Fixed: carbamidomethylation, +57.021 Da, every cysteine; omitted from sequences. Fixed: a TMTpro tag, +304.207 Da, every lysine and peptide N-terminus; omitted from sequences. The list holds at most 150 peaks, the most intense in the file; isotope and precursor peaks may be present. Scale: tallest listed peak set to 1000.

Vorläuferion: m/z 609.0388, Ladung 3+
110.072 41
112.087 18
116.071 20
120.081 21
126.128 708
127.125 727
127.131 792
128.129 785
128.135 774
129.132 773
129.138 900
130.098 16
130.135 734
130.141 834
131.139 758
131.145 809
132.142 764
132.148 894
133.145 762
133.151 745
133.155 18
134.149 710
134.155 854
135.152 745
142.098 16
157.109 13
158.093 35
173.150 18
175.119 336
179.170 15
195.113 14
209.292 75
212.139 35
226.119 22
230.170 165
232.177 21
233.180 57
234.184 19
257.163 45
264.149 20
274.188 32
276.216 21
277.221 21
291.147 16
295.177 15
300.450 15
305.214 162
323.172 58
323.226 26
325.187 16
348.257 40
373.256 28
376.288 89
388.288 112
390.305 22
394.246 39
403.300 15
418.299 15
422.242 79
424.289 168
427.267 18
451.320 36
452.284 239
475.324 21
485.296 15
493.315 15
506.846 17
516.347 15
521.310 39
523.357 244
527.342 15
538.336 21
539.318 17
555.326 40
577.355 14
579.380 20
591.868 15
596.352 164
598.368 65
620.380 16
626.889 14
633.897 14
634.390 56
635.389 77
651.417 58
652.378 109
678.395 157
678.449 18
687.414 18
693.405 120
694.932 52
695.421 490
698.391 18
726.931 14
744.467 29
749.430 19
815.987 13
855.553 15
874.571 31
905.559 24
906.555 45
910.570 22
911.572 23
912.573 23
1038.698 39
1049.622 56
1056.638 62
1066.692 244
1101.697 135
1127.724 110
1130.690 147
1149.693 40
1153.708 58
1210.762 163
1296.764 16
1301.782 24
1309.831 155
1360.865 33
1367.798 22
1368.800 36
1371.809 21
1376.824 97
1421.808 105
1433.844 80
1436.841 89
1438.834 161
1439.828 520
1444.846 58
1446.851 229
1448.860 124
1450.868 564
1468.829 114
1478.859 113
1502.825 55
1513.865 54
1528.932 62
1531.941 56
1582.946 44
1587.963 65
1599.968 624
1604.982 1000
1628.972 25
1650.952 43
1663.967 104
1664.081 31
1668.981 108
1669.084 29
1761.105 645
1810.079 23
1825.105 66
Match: FVM(ox)KPPQVVR (confidence 0.99)
Mods: oxidation on M3
Calculated monoisotopic mass: 1824.0941 Da
Mass error: +0.3 ppm
Bond coverage: 7 of 9
Organism: Homo sapiens
Residues whose order the peaks leave open: V2-M3, P6-Q7
Peak identities: 129.138 (reporter), 132.148 (reporter), 134.155 (reporter), 130.141 (reporter), 131.145 (reporter), 127.131 (reporter), 128.129 (reporter), 128.135 (reporter), 129.132 (reporter), 132.142 (reporter), 133.145 (reporter), 131.139 (reporter), 133.151 (reporter), 135.152 (reporter), 130.135 (reporter), 127.125 (reporter), 134.149 (reporter), 126.128 (reporter), 695.421 (y6), 175.119 (y1), 523.357 (a2), 1066.692 (b4-CH4SO), 452.284 (b1), 424.289 (a1), 1210.762 (y8-CH4SO), 305.214 (tag ion), 678.395 (y6-NH3), 1309.831 (y9-CH4SO), 1130.690 (b4), 1127.724 (y7), 1825.105 (precursor), 598.368 (y5), 634.390 (b3-CH4SO), 257.163 (y2-NH3), 158.093 (y1-NH3), 274.188 (y2), 373.256 (y3), 120.081 (immonium F), 112.087 (immonium R-NH3), 698.391 (b3), 687.414 (y9^2+), 133.155 (reporter), 726.931 (b7^2+), 157.109 (y1-H2O)

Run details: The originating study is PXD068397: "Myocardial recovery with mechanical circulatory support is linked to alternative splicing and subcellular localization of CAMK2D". Sample source (organism): Homo sapiens. Digest: trypsin. The peptides were measured on Q Exactive HF-X. Peaks come from MaxQuant's processed lists, in which most multiply charged fragments are given as 1+.